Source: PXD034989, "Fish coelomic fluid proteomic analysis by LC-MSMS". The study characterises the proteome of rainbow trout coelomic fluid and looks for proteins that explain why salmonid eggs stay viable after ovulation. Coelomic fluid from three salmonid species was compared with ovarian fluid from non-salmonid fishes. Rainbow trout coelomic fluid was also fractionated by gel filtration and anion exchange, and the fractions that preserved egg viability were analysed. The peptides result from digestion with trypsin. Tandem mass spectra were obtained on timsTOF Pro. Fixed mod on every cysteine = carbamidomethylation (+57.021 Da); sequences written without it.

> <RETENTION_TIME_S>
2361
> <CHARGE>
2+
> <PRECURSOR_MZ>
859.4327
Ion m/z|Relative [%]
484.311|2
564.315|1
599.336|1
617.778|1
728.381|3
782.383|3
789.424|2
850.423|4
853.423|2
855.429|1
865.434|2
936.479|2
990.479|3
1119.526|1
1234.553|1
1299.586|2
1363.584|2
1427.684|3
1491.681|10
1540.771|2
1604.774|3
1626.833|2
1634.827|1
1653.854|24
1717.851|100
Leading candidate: LLKEDEHAAM[Oxidation]FLER
Conf.: 0.99
Monoisotopic mass: 1716.8505 Da
Error: +0.2 ppm
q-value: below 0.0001
From protein: ferroxidase (cp, A0A1S3KL83)
Residues the ladder does not order: A9-M10, F11-R14
Peak assignments: b4 = 484.31; y4 = 564.32; b5 = 599.34; y10^2 = 617.78; b6 = 728.38; y6 = 782.38; y7-CH4SO = 789.42; precursor-H2O^2 = 850.42; y7 = 853.42; b7 = 865.43; b8 = 936.48; y8 = 990.48; y9 = 1119.53; y10 = 1234.55; y11-CH4SO = 1299.59; y11 = 1363.58; y12-CH4SO = 1427.68; y12 = 1491.68; y13-CH4SO = 1540.77; y13 = 1604.77; precursor = 1717.85